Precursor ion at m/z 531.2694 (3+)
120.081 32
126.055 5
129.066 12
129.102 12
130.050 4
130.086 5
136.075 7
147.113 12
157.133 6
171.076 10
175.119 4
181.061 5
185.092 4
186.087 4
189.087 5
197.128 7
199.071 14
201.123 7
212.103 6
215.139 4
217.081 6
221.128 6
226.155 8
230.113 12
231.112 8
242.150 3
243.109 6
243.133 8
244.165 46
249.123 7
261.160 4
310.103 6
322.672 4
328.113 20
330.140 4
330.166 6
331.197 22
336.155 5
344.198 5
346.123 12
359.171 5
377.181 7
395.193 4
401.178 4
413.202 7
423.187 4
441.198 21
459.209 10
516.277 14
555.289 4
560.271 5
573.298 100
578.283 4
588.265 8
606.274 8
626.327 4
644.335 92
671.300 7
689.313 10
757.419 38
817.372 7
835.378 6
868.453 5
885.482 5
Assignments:
m/z 147.113: y1 +K
m/z 244.165: y2 +P
m/z 331.197: y3 +S
m/z 516.277: y5 +GQ
m/z 573.298: y6 +G
m/z 644.335: y7 +A
m/z 322.672: y7++
m/z 757.419: y8 +L
m/z 885.482: y9 +Q
m/z 217.081: b2 +ES
m/z 346.123: b3 +E
m/z 459.209: b4 +L
m/z 606.274: b5 +F
m/z 835.378: b7 +TQ
m/z 129.102: y1-H2O
m/z 130.086: y1-NH3
m/z 226.155: y2-H2O
m/z 221.128: y4-H2O++
m/z 555.289: y6-H2O
m/z 626.327: y7-H2O
m/z 868.453: y9-NH3
m/z 199.071: b2-H2O
m/z 328.113: b3-H2O
m/z 441.198: b4-H2O
m/z 588.265: b5-H2O
m/z 689.313: b6-H2O
m/z 817.372: b7-H2O
m/z 189.087: a2
m/z 578.283: a5
m/z 129.066: AG internal
m/z 185.092: SP internal
m/z 186.087: GQ internal
m/z 212.103: TQ-H2O internal
m/z 215.139: EL-CO internal
m/z 230.113: TQ internal
m/z 231.112: FT-H2O internal
m/z 242.150: QL internal
m/z 243.109: GGQ internal
m/z 243.133: EL internal
m/z 249.123: FT internal
m/z 261.160: LF internal
m/z 330.140: GGQS internal
m/z 330.166: SEL internal
m/z 359.171: FTQ-H2O internal
m/z 377.181: FTQ internal
m/z 120.081: immonium F
Peptide: ESELFTQLAGGQSPK
Probability: 0.99
Modified residues: none
Monoisotopic mass: 1590.7890 Da
Mass error: -1.6 ppm
Cleavages seen: 12 of 14
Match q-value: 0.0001
From protein: carbonic anhydrase (AXG93_1865s1160, A0A176WG83)
Protein positions: 164-178
Protein's organism: Marchantia polymorpha

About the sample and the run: The sample comes from Marchantia polymorpha. The proteins underwent trypsin digestion. Run on Orbitrap Exploris 480, fragmented with HCD.